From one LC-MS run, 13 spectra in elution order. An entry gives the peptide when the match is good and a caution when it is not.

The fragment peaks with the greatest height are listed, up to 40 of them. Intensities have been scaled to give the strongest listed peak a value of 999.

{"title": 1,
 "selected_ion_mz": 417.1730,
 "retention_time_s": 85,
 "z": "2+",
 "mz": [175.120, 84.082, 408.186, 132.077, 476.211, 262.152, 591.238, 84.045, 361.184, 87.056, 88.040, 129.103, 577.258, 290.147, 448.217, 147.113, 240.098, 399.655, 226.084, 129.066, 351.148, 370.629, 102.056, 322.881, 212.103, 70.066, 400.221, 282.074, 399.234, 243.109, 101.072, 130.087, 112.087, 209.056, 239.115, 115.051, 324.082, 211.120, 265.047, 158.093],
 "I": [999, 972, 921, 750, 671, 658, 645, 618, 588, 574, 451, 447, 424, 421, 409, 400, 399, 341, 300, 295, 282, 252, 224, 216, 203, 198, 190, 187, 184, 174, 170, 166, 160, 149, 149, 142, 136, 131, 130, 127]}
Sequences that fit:
1. NQDDADR (very strong, 99%)
Molecular formula: C30H48N12O16
Calculated mass: 832.3311 Da
Precursor error: +0.4 ppm
Protein's organism: Homo sapiens
Stretches of unproven order: N1-Q2
Matched peaks: 84.045 [imm Q-NH3]; 87.056 [a1]; 88.040 [imm D]; 101.072 [imm Q]; 112.087 [imm R-NH3]; 158.093 [y1-NH3]; 175.120 [y1]; 226.084 [b2-NH3]; 243.109 [b2]; 290.147 [y2]; 351.148 [y6-H2O++]; 361.184 [y3]; 476.211 [y4]; 591.238 [y5]

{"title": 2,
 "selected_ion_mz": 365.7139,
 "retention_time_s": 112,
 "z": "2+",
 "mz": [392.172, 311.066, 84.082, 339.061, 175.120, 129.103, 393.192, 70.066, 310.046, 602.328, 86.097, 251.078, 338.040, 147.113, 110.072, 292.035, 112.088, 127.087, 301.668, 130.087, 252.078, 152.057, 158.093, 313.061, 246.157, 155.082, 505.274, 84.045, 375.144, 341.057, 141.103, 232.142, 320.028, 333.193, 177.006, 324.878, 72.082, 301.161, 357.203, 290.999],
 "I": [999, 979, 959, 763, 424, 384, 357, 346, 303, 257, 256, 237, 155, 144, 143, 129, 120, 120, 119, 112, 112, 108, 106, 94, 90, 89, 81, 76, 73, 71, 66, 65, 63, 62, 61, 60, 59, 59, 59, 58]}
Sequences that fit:
1. KPATSAR (very strong, 99%)
Molecular formula: C30H55N11O10
Calculated mass: 729.4133 Da
Precursor error: -0.1 ppm
Protein's organism: Homo sapiens
Stretches of unproven order: A3-T4
Matched peaks: 70.066 [imm P]; 84.082 [imm K-NH3]; 112.088 [imm R-NH3]; 158.093 [y1-NH3]; 175.120 [y1]; 246.157 [y2]; 301.668 [y6++]; 333.193 [y3]; 357.203 [precursor-NH3++]; 505.274 [y5]; 602.328 [y6]

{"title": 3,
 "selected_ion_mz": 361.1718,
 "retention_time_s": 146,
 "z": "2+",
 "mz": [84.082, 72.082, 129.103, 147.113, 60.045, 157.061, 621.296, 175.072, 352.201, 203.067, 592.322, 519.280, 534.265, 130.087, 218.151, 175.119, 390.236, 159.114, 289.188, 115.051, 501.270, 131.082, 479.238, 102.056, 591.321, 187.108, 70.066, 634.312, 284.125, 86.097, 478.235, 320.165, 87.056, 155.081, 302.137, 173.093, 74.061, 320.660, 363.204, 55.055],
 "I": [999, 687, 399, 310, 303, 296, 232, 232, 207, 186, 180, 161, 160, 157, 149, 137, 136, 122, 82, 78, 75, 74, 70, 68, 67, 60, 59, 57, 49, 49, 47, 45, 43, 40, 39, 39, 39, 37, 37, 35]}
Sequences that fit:
1. SDETAAK (very strong, 99%)
Molecular formula: C28H48N8O14
Calculated mass: 720.3290 Da
Precursor error: +0.1 ppm
Protein's organism: Homo sapiens
Stretches of unproven order: none
Matched peaks: 60.045 [a1]; 74.061 [imm T]; 84.082 [imm K-NH3]; 102.056 [imm E]; 129.103 [y1-H2O]; 130.087 [y1-NH3]; 147.113 [y1]; 175.072 [a2]; 187.108 [y4-NH3++]; 203.067 [b2]; 218.151 [y2]; 284.125 [ETA-H2O internal]; 289.188 [y3]; 302.137 [ETA internal]; 390.236 [y4]; 501.270 [y5-H2O]; 519.280 [y5]; 634.312 [y6]

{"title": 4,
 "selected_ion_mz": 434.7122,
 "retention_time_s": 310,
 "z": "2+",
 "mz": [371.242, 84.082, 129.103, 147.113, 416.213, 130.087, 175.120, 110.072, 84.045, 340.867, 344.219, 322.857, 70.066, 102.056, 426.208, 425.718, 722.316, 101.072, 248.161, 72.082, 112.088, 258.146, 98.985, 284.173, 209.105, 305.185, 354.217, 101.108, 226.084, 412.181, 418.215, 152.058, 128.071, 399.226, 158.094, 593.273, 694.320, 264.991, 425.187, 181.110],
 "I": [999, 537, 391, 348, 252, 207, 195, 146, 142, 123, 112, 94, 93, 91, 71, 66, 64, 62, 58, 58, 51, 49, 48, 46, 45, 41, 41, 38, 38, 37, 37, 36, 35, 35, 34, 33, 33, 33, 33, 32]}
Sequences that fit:
1. YRGESEK (strong, 90%)
Molecular formula: C36H57N11O14
Calculated mass: 867.4086 Da
Precursor error: +1.4 ppm
Stretches of unproven order: Y1-S5
Matched peaks: 84.045 [imm E-H2O]; 84.082 [imm K-NH3]; 101.108 [imm K]; 102.056 [imm E]; 112.088 [imm R-NH3]; 129.103 [y1-H2O]; 130.087 [y1-NH3]; 147.113 [y1]; 258.146 [y2-H2O]; 593.273 [b5]; 694.320 [a6]; 722.316 [b6]

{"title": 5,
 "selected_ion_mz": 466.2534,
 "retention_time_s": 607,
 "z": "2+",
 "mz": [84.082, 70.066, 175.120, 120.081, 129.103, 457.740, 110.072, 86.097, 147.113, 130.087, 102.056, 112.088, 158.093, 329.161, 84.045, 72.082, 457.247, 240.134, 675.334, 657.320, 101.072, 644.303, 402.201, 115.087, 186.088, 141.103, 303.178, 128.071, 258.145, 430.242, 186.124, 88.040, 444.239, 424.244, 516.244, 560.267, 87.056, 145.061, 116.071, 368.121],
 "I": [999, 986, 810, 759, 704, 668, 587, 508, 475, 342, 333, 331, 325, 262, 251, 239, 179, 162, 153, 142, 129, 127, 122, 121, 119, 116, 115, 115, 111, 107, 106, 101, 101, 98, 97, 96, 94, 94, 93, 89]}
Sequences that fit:
1. EKEQNKR (weak, 50%)
2. RTEEQLR (very weak, 10%)
3. another sequence or form (weak, 40%)
Matched peaks under the best match: 84.045 [imm E-H2O]; 84.082 [imm K-NH3]; 87.056 [imm N]; 101.072 [imm Q]; 102.056 [a1]; 112.088 [imm R-NH3]; 158.093 [y1-NH3]; 175.120 [y1]; 240.134 [b2-H2O]; 258.145 [b2]; 457.247 [precursor-H2O++]; 457.740 [precursor-NH3++]; 657.320 [y5-NH3]

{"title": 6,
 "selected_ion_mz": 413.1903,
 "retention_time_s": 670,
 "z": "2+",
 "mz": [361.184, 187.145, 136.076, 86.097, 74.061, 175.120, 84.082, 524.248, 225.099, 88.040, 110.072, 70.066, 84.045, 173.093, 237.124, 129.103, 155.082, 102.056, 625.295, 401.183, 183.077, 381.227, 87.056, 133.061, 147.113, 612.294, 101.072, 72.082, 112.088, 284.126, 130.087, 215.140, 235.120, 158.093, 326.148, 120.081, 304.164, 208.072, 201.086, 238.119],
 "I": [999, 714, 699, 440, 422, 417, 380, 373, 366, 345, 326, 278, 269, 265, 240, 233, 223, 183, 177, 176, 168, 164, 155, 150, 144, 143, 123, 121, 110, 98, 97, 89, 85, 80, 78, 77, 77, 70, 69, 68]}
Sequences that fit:
1. EATYGER (very strong, 99%)
Molecular formula: C34H52N10O14
Calculated mass: 824.3664 Da
Precursor error: -0.5 ppm
Protein's organism: Homo sapiens
Stretches of unproven order: E1-A2
Matched peaks: 74.061 [imm T]; 84.045 [imm E-H2O]; 102.056 [a1]; 112.088 [imm R-NH3]; 136.076 [imm Y]; 158.093 [y1-NH3]; 173.093 [a2]; 175.120 [y1]; 183.077 [b2-H2O]; 201.086 [b2]; 284.126 [b3-H2O]; 304.164 [y2]; 361.184 [y3]; 524.248 [y4]; 625.295 [y5]

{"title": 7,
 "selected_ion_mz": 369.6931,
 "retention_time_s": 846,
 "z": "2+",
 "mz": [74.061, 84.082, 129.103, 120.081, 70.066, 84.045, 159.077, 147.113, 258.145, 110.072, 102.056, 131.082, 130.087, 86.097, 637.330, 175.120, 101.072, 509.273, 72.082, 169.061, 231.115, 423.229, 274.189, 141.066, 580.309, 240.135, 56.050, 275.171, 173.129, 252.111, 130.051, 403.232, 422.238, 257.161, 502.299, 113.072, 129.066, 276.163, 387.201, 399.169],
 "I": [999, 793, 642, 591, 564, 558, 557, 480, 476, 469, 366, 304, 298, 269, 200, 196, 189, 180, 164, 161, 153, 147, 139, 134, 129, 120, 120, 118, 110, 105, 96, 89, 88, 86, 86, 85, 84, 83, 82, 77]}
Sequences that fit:
1. TGASFQK (very strong, 99%)
Molecular formula: C32H51N9O11
Calculated mass: 737.3708 Da
Precursor error: +1.1 ppm
Protein's organism: Homo sapiens
Stretches of unproven order: none
Matched peaks: 74.061 [a1]; 84.045 [imm Q-NH3]; 84.082 [imm K-NH3]; 101.072 [imm Q]; 120.081 [imm F]; 129.066 [GA internal]; 129.103 [y1-H2O]; 130.087 [y1-NH3]; 131.082 [a2]; 141.066 [b2-H2O]; 147.113 [y1]; 159.077 [b2]; 257.161 [y2-H2O]; 258.145 [y2-NH3]; 275.171 [y2]; 422.238 [y3]; 509.273 [y4]; 580.309 [y5]; 637.330 [y6]

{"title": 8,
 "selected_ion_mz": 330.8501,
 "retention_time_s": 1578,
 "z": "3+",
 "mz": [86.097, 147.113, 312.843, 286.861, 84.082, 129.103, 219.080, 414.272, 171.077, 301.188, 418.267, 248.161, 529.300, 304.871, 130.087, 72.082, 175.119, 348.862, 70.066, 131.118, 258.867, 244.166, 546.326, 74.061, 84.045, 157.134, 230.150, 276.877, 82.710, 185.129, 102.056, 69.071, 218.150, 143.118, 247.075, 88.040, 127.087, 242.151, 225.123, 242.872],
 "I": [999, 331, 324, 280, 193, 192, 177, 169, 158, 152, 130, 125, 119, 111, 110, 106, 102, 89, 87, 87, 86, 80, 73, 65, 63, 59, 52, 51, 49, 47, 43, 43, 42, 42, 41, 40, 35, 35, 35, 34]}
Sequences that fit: no peptide assigned

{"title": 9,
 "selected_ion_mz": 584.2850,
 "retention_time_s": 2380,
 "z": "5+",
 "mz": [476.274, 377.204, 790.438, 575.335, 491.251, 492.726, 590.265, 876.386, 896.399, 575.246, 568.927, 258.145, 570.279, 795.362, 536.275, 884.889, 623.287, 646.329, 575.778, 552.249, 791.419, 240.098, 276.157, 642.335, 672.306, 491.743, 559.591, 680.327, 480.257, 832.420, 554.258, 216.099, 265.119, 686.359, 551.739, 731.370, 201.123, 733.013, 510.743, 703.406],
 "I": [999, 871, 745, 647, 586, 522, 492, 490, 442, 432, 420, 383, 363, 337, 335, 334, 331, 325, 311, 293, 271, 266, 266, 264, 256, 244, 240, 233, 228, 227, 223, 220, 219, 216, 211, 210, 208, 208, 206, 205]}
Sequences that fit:
1. M(+15.99)PSHQGAEQQQQQHHVFISQVVTEK (strong, 90%)
Molecular formula: C124H193N39O41S
Calculated mass: 2916.3937 Da
Precursor error: -1.7 ppm
Protein's organism: Homo sapiens
Stretches of unproven order: M1-H15, E24-K25
Matched peaks: 201.123 [IS internal]; 216.099 [SQ internal]; 258.145 [y2-H2O]; 276.157 [y2]; 377.204 [y3]; 476.274 [y4]; 575.335 [y5]; 590.265 [b15+++]; 623.287 [b16+++]; 672.306 [b17+++]; 703.406 [y6]; 790.438 [y7]; 876.386 [b15-NH3++]; 884.889 [b15++]

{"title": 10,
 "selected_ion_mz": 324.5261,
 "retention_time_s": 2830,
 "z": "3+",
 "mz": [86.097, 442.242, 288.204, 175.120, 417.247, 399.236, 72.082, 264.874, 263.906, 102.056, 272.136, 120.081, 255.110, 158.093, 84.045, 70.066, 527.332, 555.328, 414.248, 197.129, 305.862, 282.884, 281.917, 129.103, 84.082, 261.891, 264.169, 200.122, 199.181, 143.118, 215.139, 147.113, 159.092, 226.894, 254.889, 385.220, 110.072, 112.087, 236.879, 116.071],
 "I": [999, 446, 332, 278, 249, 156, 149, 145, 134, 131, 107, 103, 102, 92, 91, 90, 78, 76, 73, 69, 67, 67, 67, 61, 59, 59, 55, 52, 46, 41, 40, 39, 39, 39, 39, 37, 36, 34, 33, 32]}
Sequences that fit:
1. DRLGLEIR (very strong, 99%)
Molecular formula: C41H74N14O13
Calculated mass: 970.5560 Da
Precursor error: +0.5 ppm
Protein's organism: Homo sapiens
Stretches of unproven order: D1-R2
Matched peaks: 84.045 [imm E-H2O]; 86.097 [imm L/I]; 102.056 [imm E]; 112.087 [imm R-NH3]; 158.093 [y1-NH3]; 175.120 [y1]; 200.122 [y3-H2O++]; 255.110 [b2-NH3]; 272.136 [b2]; 288.204 [y2]; 385.220 [b3]; 399.236 [y3-H2O]; 414.248 [a4]; 417.247 [y3]; 442.242 [b4]; 527.332 [a5]; 555.328 [b5]

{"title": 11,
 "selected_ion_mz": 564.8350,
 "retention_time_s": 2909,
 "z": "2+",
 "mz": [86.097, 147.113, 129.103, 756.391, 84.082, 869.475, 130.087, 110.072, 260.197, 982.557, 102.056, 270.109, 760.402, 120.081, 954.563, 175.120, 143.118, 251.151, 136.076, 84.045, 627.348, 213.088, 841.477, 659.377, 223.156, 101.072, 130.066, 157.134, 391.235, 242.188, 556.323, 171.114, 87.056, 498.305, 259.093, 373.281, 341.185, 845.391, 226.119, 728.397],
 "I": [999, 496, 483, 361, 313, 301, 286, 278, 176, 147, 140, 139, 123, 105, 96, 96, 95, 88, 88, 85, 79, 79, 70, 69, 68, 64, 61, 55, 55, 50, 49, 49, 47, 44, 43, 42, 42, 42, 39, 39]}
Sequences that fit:
1. RLVEEELLK (very strong, 99%)
Molecular formula: C50H89N13O16
Calculated mass: 1127.6550 Da
Precursor error: +0.4 ppm
Protein's organism: Homo sapiens
Stretches of unproven order: R1-E4
Matched peaks: 84.045 [imm E-H2O]; 84.082 [imm K-NH3]; 86.097 [imm L/I]; 102.056 [imm E]; 129.103 [y1-H2O]; 130.087 [y1-NH3]; 147.113 [y1]; 242.188 [y2-H2O]; 259.093 [EE internal]; 260.197 [y2]; 373.281 [y3]; 498.305 [b4]; 556.323 [precursor-NH3++]; 627.348 [b5]; 728.397 [a6]; 756.391 [b6]; 841.477 [y7-H2O]; 869.475 [b7]; 954.563 [a8]; 982.557 [b8]

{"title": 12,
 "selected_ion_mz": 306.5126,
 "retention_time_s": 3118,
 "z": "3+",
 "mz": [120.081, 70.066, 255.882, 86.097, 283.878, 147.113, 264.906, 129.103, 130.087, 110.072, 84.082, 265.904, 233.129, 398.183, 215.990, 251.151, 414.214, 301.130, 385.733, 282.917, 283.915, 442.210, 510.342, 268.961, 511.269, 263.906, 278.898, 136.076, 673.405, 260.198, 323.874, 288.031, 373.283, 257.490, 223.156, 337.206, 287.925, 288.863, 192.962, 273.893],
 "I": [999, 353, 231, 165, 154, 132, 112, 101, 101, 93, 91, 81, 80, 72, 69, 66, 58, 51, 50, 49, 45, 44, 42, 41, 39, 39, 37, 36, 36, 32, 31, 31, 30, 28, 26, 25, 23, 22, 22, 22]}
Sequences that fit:
1. FPYHLIK (very strong, 99%)
Molecular formula: C47H68N10O9
Calculated mass: 916.5171 Da
Precursor error: -1.2 ppm
Protein's organism: Homo sapiens
Stretches of unproven order: none
Matched peaks: 70.066 [imm P]; 84.082 [imm K-NH3]; 86.097 [imm L/I]; 110.072 [imm H]; 120.081 [imm F]; 129.103 [y1-H2O]; 130.087 [y1-NH3]; 136.076 [imm Y]; 147.113 [y1]; 223.156 [HL-CO internal]; 251.151 [HL internal]; 257.490 [y6+++]; 260.198 [y2]; 301.130 [YH internal]; 337.206 [y5++]; 373.283 [y3]; 385.733 [y6++]; 398.183 [PYH internal]; 414.214 [YHL internal]; 510.342 [y4]; 511.269 [PYHL internal]; 673.405 [y5]

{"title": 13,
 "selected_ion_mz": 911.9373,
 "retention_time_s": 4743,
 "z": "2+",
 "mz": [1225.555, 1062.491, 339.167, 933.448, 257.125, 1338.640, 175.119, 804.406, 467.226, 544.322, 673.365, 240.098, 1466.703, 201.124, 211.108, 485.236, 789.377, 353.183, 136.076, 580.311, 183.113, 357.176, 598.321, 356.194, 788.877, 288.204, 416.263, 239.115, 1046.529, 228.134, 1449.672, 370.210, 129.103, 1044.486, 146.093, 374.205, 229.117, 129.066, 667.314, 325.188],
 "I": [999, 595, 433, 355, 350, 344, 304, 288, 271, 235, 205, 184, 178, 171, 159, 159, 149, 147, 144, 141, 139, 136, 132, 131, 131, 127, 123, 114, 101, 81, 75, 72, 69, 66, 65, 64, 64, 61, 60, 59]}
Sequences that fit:
1. EVQQLYEEMEQQIR (very strong, 99%)
Molecular formula: C77H123N21O28S
Calculated mass: 1821.8567 Da
Precursor error: +1.8 ppm
Protein's organism: Homo sapiens
Stretches of unproven order: E1-V2
Matched peaks: 136.076 [imm Y]; 175.119 [y1]; 201.124 [a2]; 211.108 [b2-H2O]; 228.134 [VQ internal]; 229.117 [b2]; 257.125 [QQ internal]; 288.204 [y2]; 339.167 [b3-H2O]; 356.194 [VQQ internal]; 357.176 [b3]; 370.210 [QQL internal]; 416.263 [y3]; 467.226 [y7++]; 485.236 [b4]; 544.322 [y4]; 580.311 [b5-H2O]; 598.321 [b5]; 673.365 [y5]; 788.877 [y12-H2O++]; 789.377 [y12-H2O++ M+1]; 804.406 [y6]; 933.448 [y7]; 1044.486 [y8-H2O]; 1062.491 [y8]; 1225.555 [y9]; 1338.640 [y10]; 1449.672 [y11-NH3]; 1466.703 [y11]

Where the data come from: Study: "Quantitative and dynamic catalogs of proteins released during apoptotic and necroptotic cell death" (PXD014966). Derived from Homo sapiens. The study maps proteins released by human myeloid cells undergoing TNF-induced apoptosis or necroptosis using label-free proteomics in time-course experiments. These runs are total proteomes of cells treated with vehicle, a caspase inhibitor, or TNF plus a SMAC mimetic for 1 to 7 hours. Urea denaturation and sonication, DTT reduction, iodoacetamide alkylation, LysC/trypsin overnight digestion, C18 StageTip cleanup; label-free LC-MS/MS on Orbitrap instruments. Sample details: time: 7 h; method: label-free. The digest was prepared with trypsin. Fragmented by HCD.